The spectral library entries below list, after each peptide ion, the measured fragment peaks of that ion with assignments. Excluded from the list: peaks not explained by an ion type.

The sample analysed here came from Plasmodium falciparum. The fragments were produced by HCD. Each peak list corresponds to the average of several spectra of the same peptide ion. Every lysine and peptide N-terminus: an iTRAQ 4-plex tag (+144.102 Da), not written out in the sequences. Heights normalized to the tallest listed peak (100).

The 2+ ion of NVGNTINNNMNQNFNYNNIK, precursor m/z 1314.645
136.0738 11 immonium Y
145.1072 44 tag ion
201.0952 4 int NN-CO
228.1312 6 int IN
229.0901 15 int NN
231.1543 9 a1
243.1058 6 int NQ
259.1490 69 b1
262.1154 7 int NF
278.1102 7 int NY
291.2114 100 y1
330.2217 13 a2
342.1731 3 int INN
358.2163 26 b2
404.2943 35 y2
415.2380 21 b3
501.3124 4 y3-NH3
518.3372 24 y3
529.2796 54 b4
602.3316 12 a5
612.3166 48 b5-H2O
615.3540 7 y4-NH3
630.3275 39 b5
632.3796 28 y4
715.4167 5 a6
725.3997 13 b6-H2O
743.4110 15 b6
795.4417 18 y5
857.4526 14 b7
892.4576 7 y6-NH3
909.4874 16 y6
971.4958 8 b8
1056.5507 11 y7
1085.5356 7 b9
1170.5913 7 y8
Chance of being right: 0.99